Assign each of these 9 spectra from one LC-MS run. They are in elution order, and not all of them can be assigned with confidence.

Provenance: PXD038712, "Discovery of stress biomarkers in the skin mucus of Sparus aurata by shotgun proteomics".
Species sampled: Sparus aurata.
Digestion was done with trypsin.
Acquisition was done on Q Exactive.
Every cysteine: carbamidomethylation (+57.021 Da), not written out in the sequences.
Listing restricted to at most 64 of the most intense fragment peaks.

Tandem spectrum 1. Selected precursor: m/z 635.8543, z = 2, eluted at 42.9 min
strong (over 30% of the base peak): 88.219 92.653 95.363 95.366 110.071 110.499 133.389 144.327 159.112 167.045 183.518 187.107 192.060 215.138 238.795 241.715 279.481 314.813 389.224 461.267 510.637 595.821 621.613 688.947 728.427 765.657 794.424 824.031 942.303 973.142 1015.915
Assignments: 461.267 -> y(4) | 728.427 -> y(7) | 187.107 -> b(2) | 159.112 -> a(2)
First choice: SVLENPAVVQSK, high, 90%
Calculated mass: 1269.6929 Da
Source protein: Complement component 6, duplicate 2 (LOC115592262, A0A671WTN8)
Neutral mass: 1269.694 Da
Order not shown by the fragments: S1-V2, L3-N5, P6-V8, V9-K12

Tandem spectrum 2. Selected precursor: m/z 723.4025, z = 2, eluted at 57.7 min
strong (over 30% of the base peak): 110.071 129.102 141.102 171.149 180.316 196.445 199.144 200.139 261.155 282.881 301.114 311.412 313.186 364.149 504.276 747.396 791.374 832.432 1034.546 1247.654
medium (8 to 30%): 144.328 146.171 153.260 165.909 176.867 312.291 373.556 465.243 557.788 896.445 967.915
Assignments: 261.155 -> y(2) | 747.396 -> y(8) | 1034.546 -> y(11) | 1247.654 -> y(13) | 199.144 -> b(2) | 313.186 -> b(3) | 129.102 -> y(1)-H2O | 171.149 -> a(2)
First choice: VVNVSSLGGSTALNK, high, 90%
Calculated mass: 1444.7886 Da
Source protein: carbonyl reductase (NADPH) (CBR1, A0A671WM59)
Neutral mass: 1444.790 Da
Order not shown by the fragments: S5-L7, G8-L13, N14-K15

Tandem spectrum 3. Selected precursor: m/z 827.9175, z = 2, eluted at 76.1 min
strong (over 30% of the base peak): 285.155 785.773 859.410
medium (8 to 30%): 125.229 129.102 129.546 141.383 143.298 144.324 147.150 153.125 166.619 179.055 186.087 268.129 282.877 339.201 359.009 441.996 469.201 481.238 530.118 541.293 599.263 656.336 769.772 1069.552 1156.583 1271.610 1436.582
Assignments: 859.410 -> y(8) | 1069.552 -> y(10) | 1156.583 -> y(11) | 1271.610 -> y(12) | 186.087 -> b(2) | 285.155 -> b(3) | 129.102 -> y(1)-H2O | 268.129 -> b(3)-NH3 | 481.238 -> b(5)-H2O | 599.263 -> int. PGIDTD
First choice: QGVVDSPLPGIDTDNK, high, 90%
Calculated mass: 1653.8210 Da
Source protein: Crystallin beta-gamma domain containing 1a (crybg1a, A0A671W128)
Neutral mass: 1653.820 Da
Order not shown by the fragments: Q1-G2, P7-L8, P9-K16

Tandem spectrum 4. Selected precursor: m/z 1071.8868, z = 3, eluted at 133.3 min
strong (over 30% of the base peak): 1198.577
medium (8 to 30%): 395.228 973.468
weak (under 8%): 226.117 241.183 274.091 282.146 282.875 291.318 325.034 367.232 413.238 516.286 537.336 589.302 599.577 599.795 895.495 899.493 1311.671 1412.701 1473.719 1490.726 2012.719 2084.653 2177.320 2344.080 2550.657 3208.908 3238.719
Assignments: 589.302 -> y(7) | 973.468 -> y(11) | 1198.577 -> y(13) | 599.795 -> y(13) 2+ | 1311.671 -> y(14) | 1412.701 -> y(15) | 899.493 -> b(9) | 1490.726 -> b(14) | 367.232 -> b(4)-H2O | 537.336 -> b(6)-H2O | 1473.719 -> b(14)-NH3 | 226.117 -> int. PQ | 413.238 -> int. PTLT
First choice: VLATAVNTEFSDLEPTLTIPQPTGEGGAAASR, low, 60%
Neutral mass: 3212.639 Da

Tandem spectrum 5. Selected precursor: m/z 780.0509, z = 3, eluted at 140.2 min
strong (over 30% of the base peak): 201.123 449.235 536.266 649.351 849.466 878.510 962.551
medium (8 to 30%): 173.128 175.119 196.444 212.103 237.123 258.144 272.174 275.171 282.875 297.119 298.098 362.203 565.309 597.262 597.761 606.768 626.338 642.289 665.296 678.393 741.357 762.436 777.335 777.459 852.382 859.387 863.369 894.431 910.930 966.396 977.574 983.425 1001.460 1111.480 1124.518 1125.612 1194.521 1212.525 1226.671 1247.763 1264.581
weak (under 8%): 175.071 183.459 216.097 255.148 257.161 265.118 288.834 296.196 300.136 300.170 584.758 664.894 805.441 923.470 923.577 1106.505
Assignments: 175.119 -> y(1) | 565.309 -> y(5) | 678.393 -> y(6) | 777.459 -> y(7) | 878.510 -> y(8) | 977.574 -> y(9) | 297.119 -> b(3) | 257.161 -> y(2)-NH3
First choice: (-17.03)-QGQYSPM(+15.99)AIEEQVTVIYAGVR, high, 90%
Calculated mass: 2337.1311 Da
Neutral mass: 2337.131 Da
Order not shown by the fragments: Q1-Q3, Y4-Q12, Y17-V20
Probably mixed in: WLCHPSAMQTYLSLLSSSQK, 3+, precursor 779.72. Ions: 275.171 -> y(2) | 300.170 -> b(2) | 362.203 -> y(3) | 449.235 -> y(4) | 536.266 -> y(5) | 597.262 -> b(4) | 649.351 -> y(6) | 762.436 -> y(7) | 849.466 -> y(8) | 852.382 -> b(7) | 962.551 -> y(9) | 983.425 -> b(8) | 1111.480 -> b(9) | 1125.612 -> y(10) | 1212.525 -> b(10)

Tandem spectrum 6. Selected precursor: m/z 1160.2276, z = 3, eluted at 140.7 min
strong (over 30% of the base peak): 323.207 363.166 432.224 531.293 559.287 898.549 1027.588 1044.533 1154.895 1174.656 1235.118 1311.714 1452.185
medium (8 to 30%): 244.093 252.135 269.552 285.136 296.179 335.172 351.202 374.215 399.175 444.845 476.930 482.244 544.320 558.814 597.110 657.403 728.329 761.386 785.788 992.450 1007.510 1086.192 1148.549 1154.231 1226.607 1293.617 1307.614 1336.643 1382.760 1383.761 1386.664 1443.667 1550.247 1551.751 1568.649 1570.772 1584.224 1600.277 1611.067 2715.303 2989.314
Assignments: 374.215 -> y(3) | 544.320 -> y(5) | 657.403 -> y(6) | 898.549 -> y(8) | 1027.588 -> y(9) | 1174.656 -> y(10) | 1311.714 -> y(11) | 1382.760 -> y(12) | 1007.510 -> y(18) 2+ | 1235.118 -> y(22) 2+ | 1386.664 -> y(25) 2+ | 1452.185 -> y(26) 2+ | 1550.247 -> y(28) 2+ | 1226.607 -> y(22)-NH3 2+ | 1443.667 -> y(26)-NH3 2+ | 363.166 -> b(4)-NH3 | 559.287 -> b(6)-NH3 | 992.450 -> b(10)-H2O | 1154.231 -> precursor-H2O 3+ | 244.093 -> int. NE | 252.135 -> int. PGP | 285.136 -> int. HF | 351.202 -> int. GPPV | 1383.761 -> y(12) M+1
First choice: QPGPPVMTSDPNMLSNEEATAHFEQILGLAQR, high, 90%
Calculated mass: 3477.6657 Da
Source protein: Nuclear pore complex protein Nup155 (NUP155, A0A671YH61)
Neutral mass: 3477.661 Da
Order not shown by the fragments: Q1-P4, P5-V6, T8-D10, P11-L14, S15-T20, Q25-I26, G28-L29, A30-R32

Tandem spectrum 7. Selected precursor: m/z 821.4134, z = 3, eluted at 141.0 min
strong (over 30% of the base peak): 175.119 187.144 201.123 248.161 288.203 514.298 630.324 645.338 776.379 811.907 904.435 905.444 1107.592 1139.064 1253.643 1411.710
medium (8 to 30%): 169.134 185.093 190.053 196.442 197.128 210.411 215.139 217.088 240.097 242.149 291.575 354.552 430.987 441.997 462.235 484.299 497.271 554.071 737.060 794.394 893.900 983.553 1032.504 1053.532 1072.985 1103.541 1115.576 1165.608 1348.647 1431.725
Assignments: 175.119 -> y(1) | 288.203 -> y(2) | 514.298 -> y(4) | 645.338 -> y(5) | 776.379 -> y(6) | 904.435 -> y(7) | 1032.504 -> y(8) | 1103.541 -> y(9) | 1115.576 -> b(10) | 497.271 -> b(5)-H2O
First choice: VSNTLESRLDLMAQQMMPEIR, high, 90%
Calculated mass: 2461.2127 Da
Source protein: ATPase H+ transporting V1 subunit E1b (atp6v1e1b, A0A671VX59)
Neutral mass: 2461.218 Da
Order not shown by the fragments: V1-D10, L11-M12, P18-E19

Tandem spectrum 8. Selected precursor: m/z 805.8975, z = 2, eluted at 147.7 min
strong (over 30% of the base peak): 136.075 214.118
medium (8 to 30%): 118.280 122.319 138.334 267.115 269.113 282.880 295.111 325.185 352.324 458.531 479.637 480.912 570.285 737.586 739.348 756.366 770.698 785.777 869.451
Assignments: 269.113 -> y(2) | 214.118 -> b(2) | 570.285 -> b(5) | 756.366 -> b(6) | 869.451 -> b(7) | 267.115 -> int. MY-CO | 295.111 -> int. MY | 136.075 -> imm. Y
First choice: VNVQEWLQLTMYS, high, 90%
Calculated mass: 1609.7810 Da
Source protein: Calpain small 1a (capns1a, U5YQT2)
Neutral mass: 1609.780 Da
Order not shown by the fragments: V1-N2, V3-E5, Q8-M11, Y12-S13

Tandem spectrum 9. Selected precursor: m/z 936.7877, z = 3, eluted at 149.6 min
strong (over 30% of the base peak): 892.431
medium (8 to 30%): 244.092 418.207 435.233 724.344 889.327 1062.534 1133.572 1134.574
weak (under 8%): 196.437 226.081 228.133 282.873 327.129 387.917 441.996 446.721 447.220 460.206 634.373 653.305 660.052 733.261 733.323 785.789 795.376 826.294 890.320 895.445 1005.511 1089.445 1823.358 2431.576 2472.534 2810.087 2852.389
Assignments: 435.233 -> y(3) | 653.305 -> y(5) | 724.344 -> y(6) | 795.376 -> y(7) | 892.431 -> y(8) | 446.721 -> y(8) 2+ | 1005.511 -> y(9) | 1062.534 -> y(10) | 1133.572 -> y(11) | 244.092 -> b(2) | 418.207 -> y(3)-NH3 | 226.081 -> b(2)-H2O | 327.129 -> b(3)-H2O | 889.327 -> b(8)-H2O | 890.320 -> b(8)-NH3 | 1089.445 -> b(10)-H2O | 228.133 -> int. LN | 447.220 -> y(8) 2+ M+1 | 1134.574 -> y(11) M+1
First choice: ENTADDNFLSLLNEVAGIPAASMPYR, high, 90%
Calculated mass: 2807.3436 Da
Source protein: Fatty acid synthase (FASN, A0A671VFH0)
Neutral mass: 2807.341 Da
Order not shown by the fragments: E1-N2, T3-V15, S22-M23, P24-R26